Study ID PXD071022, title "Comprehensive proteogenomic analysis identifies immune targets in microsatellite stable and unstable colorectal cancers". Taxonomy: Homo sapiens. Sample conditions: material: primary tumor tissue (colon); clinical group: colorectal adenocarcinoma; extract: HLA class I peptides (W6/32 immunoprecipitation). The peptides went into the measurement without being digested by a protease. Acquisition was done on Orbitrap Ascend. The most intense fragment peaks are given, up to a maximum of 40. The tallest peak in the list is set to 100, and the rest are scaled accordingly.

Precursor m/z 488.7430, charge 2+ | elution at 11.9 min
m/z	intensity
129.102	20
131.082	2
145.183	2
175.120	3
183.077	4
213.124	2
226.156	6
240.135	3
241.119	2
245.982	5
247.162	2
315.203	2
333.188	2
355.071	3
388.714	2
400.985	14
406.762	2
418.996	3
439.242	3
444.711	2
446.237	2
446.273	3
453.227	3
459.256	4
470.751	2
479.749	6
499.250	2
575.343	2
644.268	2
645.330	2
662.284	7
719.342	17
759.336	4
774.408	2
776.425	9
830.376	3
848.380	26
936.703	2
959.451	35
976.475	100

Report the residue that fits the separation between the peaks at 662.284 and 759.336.
The peaks are 97.052 apart, matching proline (P) with residue mass 97.053.

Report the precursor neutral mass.
Result 975.471 Da; calc: (m/z − 1.00728) × 2.

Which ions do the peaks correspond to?
y3 +PKA 315.203
y5 +SG 459.256
y7 +ME 719.342
y8 +E 848.380
b6 662.284
b7 +P 759.336
y8-H2O 830.376
b2-H2O 240.135
b2-NH3 241.119
b6-H2O 644.268
precursor 976.475

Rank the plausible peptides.
KEMESGPKA
How sure: very strong, 99%

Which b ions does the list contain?
b6 and b7.

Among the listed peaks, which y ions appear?
y3, y5, y7 and y8.

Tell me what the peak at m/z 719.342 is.
At m/z 719.342 the ion is y7, which denotes the last 7 residues (MESGPKA), charge 1+.

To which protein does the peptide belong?
Hematopoietic lineage cell-specific protein (HCLS1, P14317), residues 71 to 79.